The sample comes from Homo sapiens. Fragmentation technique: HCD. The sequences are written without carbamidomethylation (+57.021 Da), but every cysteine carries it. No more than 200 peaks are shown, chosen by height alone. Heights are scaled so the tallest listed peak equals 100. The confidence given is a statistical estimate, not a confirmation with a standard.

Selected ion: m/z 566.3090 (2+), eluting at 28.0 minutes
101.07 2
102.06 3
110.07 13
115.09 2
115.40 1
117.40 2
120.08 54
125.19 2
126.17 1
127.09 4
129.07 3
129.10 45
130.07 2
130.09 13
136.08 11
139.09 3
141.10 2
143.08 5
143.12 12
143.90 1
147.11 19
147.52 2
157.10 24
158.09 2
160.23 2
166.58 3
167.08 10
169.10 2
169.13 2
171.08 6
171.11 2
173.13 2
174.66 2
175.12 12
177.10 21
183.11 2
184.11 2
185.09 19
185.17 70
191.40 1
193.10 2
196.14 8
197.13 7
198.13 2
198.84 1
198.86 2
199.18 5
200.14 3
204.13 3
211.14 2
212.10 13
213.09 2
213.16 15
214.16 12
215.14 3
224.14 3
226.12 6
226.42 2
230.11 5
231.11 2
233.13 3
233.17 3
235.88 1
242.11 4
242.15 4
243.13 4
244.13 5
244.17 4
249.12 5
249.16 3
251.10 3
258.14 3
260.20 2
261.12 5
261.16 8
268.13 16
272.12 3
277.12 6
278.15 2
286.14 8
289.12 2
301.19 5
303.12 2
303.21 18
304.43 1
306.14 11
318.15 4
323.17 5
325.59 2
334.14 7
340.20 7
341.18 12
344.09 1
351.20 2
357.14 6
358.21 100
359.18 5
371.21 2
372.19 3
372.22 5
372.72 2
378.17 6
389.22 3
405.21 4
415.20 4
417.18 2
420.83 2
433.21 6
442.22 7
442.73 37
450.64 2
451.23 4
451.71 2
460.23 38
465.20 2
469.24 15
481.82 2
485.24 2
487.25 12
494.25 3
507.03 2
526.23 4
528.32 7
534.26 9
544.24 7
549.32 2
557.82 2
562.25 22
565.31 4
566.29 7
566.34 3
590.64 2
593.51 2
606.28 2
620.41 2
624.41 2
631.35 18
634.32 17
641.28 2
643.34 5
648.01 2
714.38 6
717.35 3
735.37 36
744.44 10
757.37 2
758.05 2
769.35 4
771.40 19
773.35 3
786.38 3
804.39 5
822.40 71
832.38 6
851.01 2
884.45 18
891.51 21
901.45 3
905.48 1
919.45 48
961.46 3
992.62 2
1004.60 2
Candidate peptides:
1. LVPSTFEPNK (99%)
Modifications: none
Monoisotopic mass: 1130.5972 Da
Precursor mass error: +5.5 ppm
Share of listed intensity explained: 57%
From protein: Calpain-2 catalytic subunit (CAPN2, P17655)
Protein positions: 484-493
Organism: Homo sapiens
Precursor neutral mass: 1130.603 Da
Stretches of unproven order: L1-V2
Labelled peaks:
- immonium E, 102.06
- immonium F, 120.08
- y1-H2O, 129.10
- y1-NH3, 130.09
- y1, 147.11
- int PS-CO, 157.10
- int PS-H2O, 167.08
- int VP-CO, 169.13
- int PN-CO, 184.11
- int PS, 185.09
- a2, 185.17
- int VP, 197.13
- int PN, 212.10
- b2, 213.16
- int TF-H2O, 231.11
- y2-NH3, 244.13
- int TF, 249.12
- y2, 261.16
- int PST-H2O, 268.13
- int FE, 277.12
- int PST, 286.14
- y3-H2O, 340.20
- y3-NH3, 341.18
- y3, 358.21
- y6-H2O^2, 359.18
- int TFE, 378.17
- int PSTF, 433.21
- y8-H2O^2, 451.23
- y8^2, 460.23
- int STFE, 465.20
- y4-H2O, 469.24
- y4, 487.25
- int PSTFE, 562.25
- y5, 634.32
- y6-H2O, 717.35
- y6, 735.37
- y7-H2O, 804.39
- y7, 822.40
- y8-H2O, 901.45
- y8, 919.45